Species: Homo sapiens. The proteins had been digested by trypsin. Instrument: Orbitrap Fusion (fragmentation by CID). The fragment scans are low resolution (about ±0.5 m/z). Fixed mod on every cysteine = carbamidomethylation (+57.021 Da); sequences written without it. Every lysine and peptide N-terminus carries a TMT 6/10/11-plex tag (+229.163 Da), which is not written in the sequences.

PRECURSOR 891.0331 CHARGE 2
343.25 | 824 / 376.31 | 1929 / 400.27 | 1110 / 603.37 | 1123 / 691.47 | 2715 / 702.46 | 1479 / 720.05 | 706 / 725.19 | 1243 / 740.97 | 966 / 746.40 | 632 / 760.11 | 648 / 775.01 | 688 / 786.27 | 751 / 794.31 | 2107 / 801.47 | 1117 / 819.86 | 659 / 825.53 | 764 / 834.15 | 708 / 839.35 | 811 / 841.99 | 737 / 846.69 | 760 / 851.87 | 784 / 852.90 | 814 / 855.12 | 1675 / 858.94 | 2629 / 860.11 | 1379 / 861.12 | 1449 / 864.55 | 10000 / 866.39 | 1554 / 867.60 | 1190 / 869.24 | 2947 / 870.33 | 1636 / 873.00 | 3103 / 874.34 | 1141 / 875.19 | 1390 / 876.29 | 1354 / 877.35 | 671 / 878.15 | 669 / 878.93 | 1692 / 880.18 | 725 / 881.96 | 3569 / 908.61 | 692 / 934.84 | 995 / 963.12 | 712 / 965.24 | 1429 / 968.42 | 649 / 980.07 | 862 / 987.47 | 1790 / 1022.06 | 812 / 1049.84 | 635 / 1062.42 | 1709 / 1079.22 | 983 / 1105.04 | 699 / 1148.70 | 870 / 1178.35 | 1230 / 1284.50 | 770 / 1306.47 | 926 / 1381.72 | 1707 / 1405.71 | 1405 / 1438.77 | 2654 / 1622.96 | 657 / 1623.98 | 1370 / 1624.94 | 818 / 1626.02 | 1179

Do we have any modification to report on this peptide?
No, none to report.

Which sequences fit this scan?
{"LGPPAEGEVVQVK": 0.99}

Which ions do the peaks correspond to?
prec-H2O 2+ 881.96, y(11) 2+ 691.47, y(12) 1438.77, b(6) 794.31, y(1) 376.31, y(7) 987.47, y(11) 1381.72, y(4) 702.46, b(12) 1405.71, b(10) 1178.35, y(3) 603.37, y(5) 801.47, b(2) 400.27, b(11) 1306.47, b(1) 343.25, y(10) 1284.50, y(12) 2+ 720.05

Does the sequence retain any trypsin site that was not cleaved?
No missed sites.